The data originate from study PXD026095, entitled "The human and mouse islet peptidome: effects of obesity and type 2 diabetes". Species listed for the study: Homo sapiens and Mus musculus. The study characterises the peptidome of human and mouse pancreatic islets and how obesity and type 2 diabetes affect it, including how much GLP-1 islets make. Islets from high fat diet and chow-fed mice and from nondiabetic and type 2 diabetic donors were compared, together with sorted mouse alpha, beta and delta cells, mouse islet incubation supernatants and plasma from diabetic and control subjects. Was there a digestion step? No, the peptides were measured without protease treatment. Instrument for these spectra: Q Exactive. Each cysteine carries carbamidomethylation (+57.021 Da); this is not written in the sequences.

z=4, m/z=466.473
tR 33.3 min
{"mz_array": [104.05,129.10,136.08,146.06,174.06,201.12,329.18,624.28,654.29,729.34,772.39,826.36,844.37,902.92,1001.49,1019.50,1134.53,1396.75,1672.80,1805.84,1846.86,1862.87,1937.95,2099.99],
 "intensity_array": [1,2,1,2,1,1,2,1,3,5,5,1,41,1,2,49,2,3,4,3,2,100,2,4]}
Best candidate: [+42.0106]-MQRRDDPAARMSRSSG, 90%
Protein: KH domain-containing, RNA-binding, signal transduction-associated protein 1 (KHDRBS1, Q07666) | Stretches of unproven order: Q2-D5, P7-R10, M11-G16
Peak annotations: {"104.05": "immonium M", "146.06": "a1", "174.06": "b1", "624.28": "y6", "729.34": "b5", "772.39": "y14-H2O^2", "826.36": "b6-H2O", "844.37": "b6", "1001.49": "y10-H2O", "1019.50": "y10", "1134.53": "y11", "1672.80": "y15-NH3", "1862.87": "precursor"}